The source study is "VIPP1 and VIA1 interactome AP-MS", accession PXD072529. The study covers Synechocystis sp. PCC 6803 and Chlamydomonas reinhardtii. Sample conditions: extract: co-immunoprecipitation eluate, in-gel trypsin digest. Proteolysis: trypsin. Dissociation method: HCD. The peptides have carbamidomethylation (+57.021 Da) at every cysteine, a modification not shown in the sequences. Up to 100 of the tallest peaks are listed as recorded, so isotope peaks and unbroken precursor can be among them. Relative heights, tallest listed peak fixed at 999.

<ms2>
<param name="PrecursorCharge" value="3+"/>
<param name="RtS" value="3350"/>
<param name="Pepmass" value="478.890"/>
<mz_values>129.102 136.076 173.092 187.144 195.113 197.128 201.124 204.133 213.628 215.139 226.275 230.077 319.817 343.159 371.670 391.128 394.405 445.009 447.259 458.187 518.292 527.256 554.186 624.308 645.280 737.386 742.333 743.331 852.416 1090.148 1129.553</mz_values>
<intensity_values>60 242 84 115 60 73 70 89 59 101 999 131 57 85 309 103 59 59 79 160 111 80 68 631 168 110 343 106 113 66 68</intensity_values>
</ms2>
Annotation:
y2 +GK 204.13
y5 +ATA 447.26
y6 +A 518.29
b3 +NM[Oxidation]E 391.13
b4 +Y 554.19
y1-H2O 129.10
imm Y 136.08
Candidate peptides:
#1 NM[Oxidation]EYISYAATAGK (prob. 0.90)
Chemical formula: C62H95N15O22S
Intensity explained: 15%
Bond coverage: 5 of 12
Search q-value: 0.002
Source protein: Uncharacterized protein (CHLRE_01g004450v5, A0A2K3E4Y0)
Species: Chlamydomonas reinhardtii